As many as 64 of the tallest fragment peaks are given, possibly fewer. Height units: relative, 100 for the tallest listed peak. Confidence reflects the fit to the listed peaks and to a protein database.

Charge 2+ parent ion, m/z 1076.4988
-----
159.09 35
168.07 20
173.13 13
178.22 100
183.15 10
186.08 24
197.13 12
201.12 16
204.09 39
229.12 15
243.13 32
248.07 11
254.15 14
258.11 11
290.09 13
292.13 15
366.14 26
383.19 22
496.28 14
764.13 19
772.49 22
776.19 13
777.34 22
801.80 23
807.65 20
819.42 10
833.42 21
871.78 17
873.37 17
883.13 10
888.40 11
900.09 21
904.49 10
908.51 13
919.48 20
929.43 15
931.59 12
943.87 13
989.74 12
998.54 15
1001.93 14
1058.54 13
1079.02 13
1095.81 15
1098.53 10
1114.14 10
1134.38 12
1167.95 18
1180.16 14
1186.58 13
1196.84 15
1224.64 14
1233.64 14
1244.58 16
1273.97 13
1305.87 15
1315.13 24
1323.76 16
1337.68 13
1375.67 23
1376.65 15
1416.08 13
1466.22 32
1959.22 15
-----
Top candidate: LDYQEGAPGVEISC(cam)WSVEL
Match confidence: weak
Neutral mass: 2150.983 Da
Labelled peaks: 159.09 is Imm-W | 201.12 is a2+ | 229.12 is b2+ | 243.13 is y2-H2O+ | 777.34 is b7+ | 1375.67 is y12+

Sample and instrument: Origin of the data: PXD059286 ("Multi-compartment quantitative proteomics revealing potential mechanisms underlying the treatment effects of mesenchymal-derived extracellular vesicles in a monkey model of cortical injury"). Taxonomy: Macaca mulatta. Aged female rhesus monkeys received a cortical injury to the hand area of primary motor cortex and were given intravenous vehicle (PBS) or mesenchymal stromal cell-derived extracellular vesicles; brain tissue, CSF and plasma proteomes were profiled over time. These runs are depleted plasma collected 14 days after injury, before the second infusion, from six monkeys. The sample: material: depleted plasma; health: cortical injury of primary motor cortex; time: 14 days after injury (before second infusion). The protease here was trypsin. The instrument in this experiment was Orbitrap Fusion Lumos; ions were fragmented by HCD.